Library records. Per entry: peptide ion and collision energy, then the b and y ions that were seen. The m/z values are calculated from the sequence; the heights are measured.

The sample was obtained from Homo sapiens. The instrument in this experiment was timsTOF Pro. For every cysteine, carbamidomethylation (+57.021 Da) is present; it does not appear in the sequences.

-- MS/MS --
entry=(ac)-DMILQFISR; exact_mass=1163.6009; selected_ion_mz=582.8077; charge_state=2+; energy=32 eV
375.235;63.28 "y3",
402.169;19.68 "b3",
650.362;100.00 "y5",
763.446;69.14 "y6",
790.380;56.40 "b6",
876.530;23.40 "y7",
903.464;40.43 "b7"

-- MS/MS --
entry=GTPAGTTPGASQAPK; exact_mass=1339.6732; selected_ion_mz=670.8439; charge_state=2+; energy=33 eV
256.129;61.82 "b3",
327.166;33.18 "b4",
384.188;100.00 "b5",
485.235;25.46 "b6",
530.293;50.93 "y5",
658.352;39.09 "y7",
755.405;50.93 "y8",
856.452;15.00 "y9",
957.500;45.90 "y10",
1014.521;55.91 "y11",
1026.485;31.81 "b12",
1085.559;25.90 "y12"

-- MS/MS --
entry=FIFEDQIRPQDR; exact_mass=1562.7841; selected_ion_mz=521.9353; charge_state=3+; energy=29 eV
261.160;5.71 "b2",
336.183;11.21 "y5(2+)",
392.725;11.87 "y6(2+)",
456.754;14.72 "y7(2+)",
514.268;18.24 "y8(2+)",
515.257;8.24 "y4",
578.789;15.05 "y9(2+)",
652.323;100.00 "y10(2+)",
671.358;6.37 "y5",
708.865;26.05 "y11(2+)"

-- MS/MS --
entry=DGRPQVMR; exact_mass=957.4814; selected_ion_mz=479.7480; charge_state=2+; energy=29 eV
329.157;100.00 "b3",
405.228;60.01 "y3",
533.286;52.25 "y4",
554.268;70.02 "b5",
630.339;57.76 "y5",
653.337;83.35 "b6",
784.377;50.00 "b7"

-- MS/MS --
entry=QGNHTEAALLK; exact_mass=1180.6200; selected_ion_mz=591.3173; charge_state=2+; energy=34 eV
373.281;64.79 "y3",
644.398;18.40 "y6",
667.279;82.42 "b6",
738.317;40.80 "b7",
745.445;100.00 "y7",
809.354;46.41 "b8",
882.504;62.40 "y8",
922.438;87.21 "b9"

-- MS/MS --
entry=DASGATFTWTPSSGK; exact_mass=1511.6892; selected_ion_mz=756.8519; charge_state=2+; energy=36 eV
204.134;5.48 "y2",
274.103;5.66 "b3",
291.166;11.62 "y3",
331.125;14.51 "b4",
378.198;8.55 "y4",
402.162;27.10 "b5",
475.251;100.00 "y5",
503.210;25.29 "b6",
576.299;28.96 "y6",
650.278;15.36 "b7",
751.326;15.83 "b8",
762.378;68.12 "y7",
863.426;79.05 "y8",
937.405;5.90 "b9",
1010.494;69.48 "y9",
1038.453;5.96 "b10",
1111.542;47.85 "y10",
1135.505;7.76 "b11",
1182.579;8.91 "y11",
1222.537;4.70 "b12",
1239.600;16.43 "y12",
1326.632;2.41 "y13"

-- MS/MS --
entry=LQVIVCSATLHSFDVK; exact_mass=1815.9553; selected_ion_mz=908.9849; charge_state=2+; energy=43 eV
242.150;41.63 "b2",
341.218;77.44 "b3",
361.208;28.78 "y3",
454.302;100.00 "b4",
508.277;28.78 "y4",
553.371;61.08 "b5",
595.309;44.36 "y5",
713.401;56.05 "b6",
732.367;18.29 "y6",
800.433;18.68 "b7",
845.452;62.26 "y7",
871.471;35.01 "b8",
946.499;13.62 "y8",
1017.536;21.79 "y9",
1085.602;28.78 "b10",
1104.568;24.90 "y10",
1222.661;18.68 "b11",
1264.599;40.84 "y11",
1363.667;14.01 "y12",
1476.752;7.39 "y13",
1575.820;14.78 "y14"

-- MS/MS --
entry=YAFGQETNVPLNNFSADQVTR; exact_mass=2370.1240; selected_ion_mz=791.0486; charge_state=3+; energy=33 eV
235.108;43.38 "b2",
382.176;43.97 "b3",
439.198;69.87 "b4",
462.233;70.46 "y8(2+)",
503.294;31.32 "y4",
519.254;100.00 "y9(2+)",
567.256;49.39 "b5",
576.276;53.61 "y10(2+)",
618.321;53.61 "y5",
681.344;24.10 "y12(2+)",
689.358;90.97 "y6",
696.299;52.39 "b6",
776.390;95.17 "y7",
797.346;84.96 "b7",
911.389;27.10 "b8",
923.458;25.90 "y8",
1010.458;95.80 "b9",
1037.501;37.96 "y9",
1151.544;16.26 "y10",
1220.595;56.64 "b11",
1264.628;42.16 "y11",
1361.681;19.89 "y12",
1448.680;21.08 "b13"

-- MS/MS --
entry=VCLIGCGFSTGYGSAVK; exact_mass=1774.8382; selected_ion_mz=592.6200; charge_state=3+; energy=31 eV
260.106;58.15 "b2",
373.190;69.78 "b3",
435.222;71.53 "y9(2+)",
461.272;72.07 "y5",
543.296;60.45 "b5",
617.282;12.21 "y12(2+)",
624.335;25.59 "y6",
681.357;100.00 "y7",
703.327;31.40 "b6",
760.348;49.41 "b7",
782.404;66.26 "y8",
869.436;96.53 "y9"

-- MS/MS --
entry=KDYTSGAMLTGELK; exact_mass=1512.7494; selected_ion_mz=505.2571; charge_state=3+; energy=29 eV
260.197;68.65 "y2",
407.193;11.15 "b3",
446.261;42.48 "y4",
508.240;15.66 "b4",
547.309;100.00 "y5",
595.272;33.13 "b5",
627.787;40.06 "b12(2+)",
652.294;36.13 "b6",
660.393;22.60 "y6",
693.334;23.50 "y13(2+)",
723.331;80.71 "b7",
791.433;34.33 "y7",
854.371;47.58 "b8",
967.455;21.08 "b9"

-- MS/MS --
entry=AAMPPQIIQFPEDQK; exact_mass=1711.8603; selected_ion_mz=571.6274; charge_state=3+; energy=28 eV
596.286;32.62 "b6",
616.294;72.36 "y5",
671.854;71.63 "y11(2+)",
709.370;34.03 "b7",
720.380;98.58 "y12(2+)",
763.362;78.03 "y6",
785.900;94.34 "y13(2+)",
891.421;100.00 "y7",
950.513;7.09 "b9",
1004.505;35.45 "y8"